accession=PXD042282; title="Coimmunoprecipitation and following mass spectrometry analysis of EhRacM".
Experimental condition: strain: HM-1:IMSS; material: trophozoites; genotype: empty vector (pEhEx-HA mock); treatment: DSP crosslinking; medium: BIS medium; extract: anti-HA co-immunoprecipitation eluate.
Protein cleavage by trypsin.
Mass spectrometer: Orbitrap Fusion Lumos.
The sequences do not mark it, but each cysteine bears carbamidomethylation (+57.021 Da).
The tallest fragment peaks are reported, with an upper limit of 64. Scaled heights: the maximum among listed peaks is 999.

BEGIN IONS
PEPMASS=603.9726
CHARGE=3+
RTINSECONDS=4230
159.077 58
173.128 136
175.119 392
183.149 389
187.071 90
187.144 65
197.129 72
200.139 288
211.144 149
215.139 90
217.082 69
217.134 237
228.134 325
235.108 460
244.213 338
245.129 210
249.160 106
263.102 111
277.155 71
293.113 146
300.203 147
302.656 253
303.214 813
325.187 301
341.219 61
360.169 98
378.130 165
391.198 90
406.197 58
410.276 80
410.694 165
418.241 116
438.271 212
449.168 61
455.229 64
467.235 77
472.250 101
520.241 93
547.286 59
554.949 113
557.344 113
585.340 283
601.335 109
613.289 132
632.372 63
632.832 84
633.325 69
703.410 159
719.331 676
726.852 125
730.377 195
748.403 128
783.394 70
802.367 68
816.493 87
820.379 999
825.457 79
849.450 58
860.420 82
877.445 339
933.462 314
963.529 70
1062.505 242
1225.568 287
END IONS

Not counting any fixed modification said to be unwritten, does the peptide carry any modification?
No, none to report.

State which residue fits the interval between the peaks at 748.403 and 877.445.
The distance between the peaks is 129.042, which fits the residue mass of glutamate (E), 129.043.

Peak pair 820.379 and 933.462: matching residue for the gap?
The spacing of 113.083 matches leucine or isoleucine (L/I), whose residue mass is 113.084.

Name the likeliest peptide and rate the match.
FPINIYEITDGEDKR
Chance of being right: 99%
Not ruled out: -

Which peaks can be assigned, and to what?
159.077 is int. GE-CO, 175.119 is y1, 183.149 is int. PI-CO, 187.071 is int. GE, 187.144 is int. IT-CO, 197.129 is int. IT-H2O, 200.139 is int. IN-CO, 211.144 is int. PI, 215.139 is int. IT, 217.082 is int. TD, 217.134 is a2, 228.134 is int. IN, 245.129 is b2, 249.160 is int. IY-CO, 277.155 is int. IY, 293.113 is int. YE, 302.656 is y5++, 303.214 is y2, 325.187 is int. PIN, 341.219 is int. INI, 360.169 is y6++, 391.198 is int. NIY, 406.197 is int. IYE, 410.694 is y7++, 418.241 is y3, 438.271 is int. PINI, 455.229 is b4-NH3, 467.235 is y8++, 472.250 is b4, 520.241 is int. NIYE, 547.286 is y4, 554.949 is y14+++, 557.344 is a5, 585.340 is b5, 601.335 is int. PINIY, 613.289 is y10++, 719.331 is y6, 726.852 is y12++, 730.377 is int. PINIYE, 748.403 is b6, 783.394 is y13++, 802.367 is y7-H2O, 820.379 is y7, 849.450 is a7, 860.420 is b7-NH3, 877.445 is b7, 933.462 is y8, 1062.505 is y9, 1225.568 is y10